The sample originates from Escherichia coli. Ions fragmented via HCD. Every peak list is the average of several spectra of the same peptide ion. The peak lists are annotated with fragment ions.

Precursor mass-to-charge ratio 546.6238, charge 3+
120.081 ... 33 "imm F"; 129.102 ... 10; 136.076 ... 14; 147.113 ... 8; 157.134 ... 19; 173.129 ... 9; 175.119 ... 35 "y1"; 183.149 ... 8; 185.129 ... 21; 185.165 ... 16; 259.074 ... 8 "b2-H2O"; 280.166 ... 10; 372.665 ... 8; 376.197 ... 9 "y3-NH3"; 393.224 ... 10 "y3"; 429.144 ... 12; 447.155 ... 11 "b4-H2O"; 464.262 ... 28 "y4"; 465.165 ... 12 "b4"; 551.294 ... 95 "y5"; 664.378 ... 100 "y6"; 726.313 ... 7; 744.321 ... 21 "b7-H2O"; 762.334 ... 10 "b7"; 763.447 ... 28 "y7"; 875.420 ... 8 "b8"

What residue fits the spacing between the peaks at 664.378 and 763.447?
Taking the difference yields 99.069, in agreement with valine (V), residue mass 99.068.

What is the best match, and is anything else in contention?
{"EM[Oxidation]TSPLSLVISAFAR": "99%"}